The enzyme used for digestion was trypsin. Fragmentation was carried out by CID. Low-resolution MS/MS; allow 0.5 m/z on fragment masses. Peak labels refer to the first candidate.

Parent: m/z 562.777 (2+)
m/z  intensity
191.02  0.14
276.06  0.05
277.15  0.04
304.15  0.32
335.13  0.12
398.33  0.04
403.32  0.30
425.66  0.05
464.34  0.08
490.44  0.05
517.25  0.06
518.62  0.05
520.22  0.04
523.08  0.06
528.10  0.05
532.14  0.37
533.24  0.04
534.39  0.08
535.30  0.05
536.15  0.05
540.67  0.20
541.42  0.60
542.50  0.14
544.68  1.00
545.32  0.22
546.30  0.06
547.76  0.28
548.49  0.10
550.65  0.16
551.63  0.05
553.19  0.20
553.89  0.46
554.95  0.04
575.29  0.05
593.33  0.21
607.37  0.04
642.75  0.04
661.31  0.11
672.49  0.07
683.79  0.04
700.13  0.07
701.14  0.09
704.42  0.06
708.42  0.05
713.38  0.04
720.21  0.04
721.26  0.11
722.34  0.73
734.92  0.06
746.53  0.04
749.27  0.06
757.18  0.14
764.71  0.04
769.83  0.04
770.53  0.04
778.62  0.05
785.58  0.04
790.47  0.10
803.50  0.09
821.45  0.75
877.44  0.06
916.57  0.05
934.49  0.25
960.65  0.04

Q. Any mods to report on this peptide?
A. Yes: carbamylation on the N-terminus.

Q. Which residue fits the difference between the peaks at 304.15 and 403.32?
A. The interval measures 99.17 and matches valine (V), residue mass 99.07.

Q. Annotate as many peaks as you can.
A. 335.13: y3 +STK, 464.34: y4 +E, 593.33: y5 +E, 722.34: y6 +E, 821.45: y7 +V, 934.49: y8 +I, 191.02: b1 +[Carbamyl]-F, 304.15: b2 +I, 403.32: b3 +V, 661.31: b5 +EE, 790.47: b6 +E, 877.44: b7 +S, 575.29: y5-H2O, 704.42: y6-H2O, 916.57: y8-H2O, 553.89: parent-H2O++

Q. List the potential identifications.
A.
1) [Carbamyl]-FIVEEESTK (90%)

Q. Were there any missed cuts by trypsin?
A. No site was missed.

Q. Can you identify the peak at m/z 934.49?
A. Peak at m/z 934.49, assigned y8: the last 8 residues (IVEEESTK), charge 1+.